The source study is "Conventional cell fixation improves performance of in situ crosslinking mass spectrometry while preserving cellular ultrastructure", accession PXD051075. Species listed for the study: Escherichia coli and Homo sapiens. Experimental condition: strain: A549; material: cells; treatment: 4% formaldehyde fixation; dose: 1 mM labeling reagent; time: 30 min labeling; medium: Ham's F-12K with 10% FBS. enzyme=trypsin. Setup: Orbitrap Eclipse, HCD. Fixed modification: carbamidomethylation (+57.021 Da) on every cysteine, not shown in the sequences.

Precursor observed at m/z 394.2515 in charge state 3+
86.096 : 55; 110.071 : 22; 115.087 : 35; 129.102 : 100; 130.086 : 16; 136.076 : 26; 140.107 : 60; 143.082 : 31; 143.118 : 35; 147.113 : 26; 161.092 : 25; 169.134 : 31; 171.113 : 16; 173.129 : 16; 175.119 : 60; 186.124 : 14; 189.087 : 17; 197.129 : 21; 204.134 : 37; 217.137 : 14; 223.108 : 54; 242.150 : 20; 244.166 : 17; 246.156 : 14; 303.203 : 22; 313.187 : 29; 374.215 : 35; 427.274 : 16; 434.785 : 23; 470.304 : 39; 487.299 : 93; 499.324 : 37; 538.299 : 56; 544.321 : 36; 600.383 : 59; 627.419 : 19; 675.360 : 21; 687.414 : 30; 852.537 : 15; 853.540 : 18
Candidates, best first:
* AAVAGK(prop)KPVVGK: probable
Modifications: propionylation on K6; Chemical formula: C54H97N15O14; Share of listed intensity explained: 34%; Bond coverage: 8 of 11; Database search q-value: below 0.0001; Protein match: Large ribosomal subunit protein uL4 (RPL4, P36578); Location: 369-380; Protein's organism: Homo sapiens; Precursor neutral mass: 1179.733 Da; Order taken from the database: G5-K6, P8-V9
What each peak is: 147.11: y1 +K, 204.13: y2 +G, 303.20: y3 +V, 499.32: y5 +PV, 627.42: y6 +K, 434.79: y8++ +GK(prop), 470.30: y9++ +A, 143.08: b2 +AA, 242.15: b3 +V, 313.19: b4 +A, 129.10: y1-H2O, 130.09: y1-NH3, 186.12: y2-H2O, 115.09: a2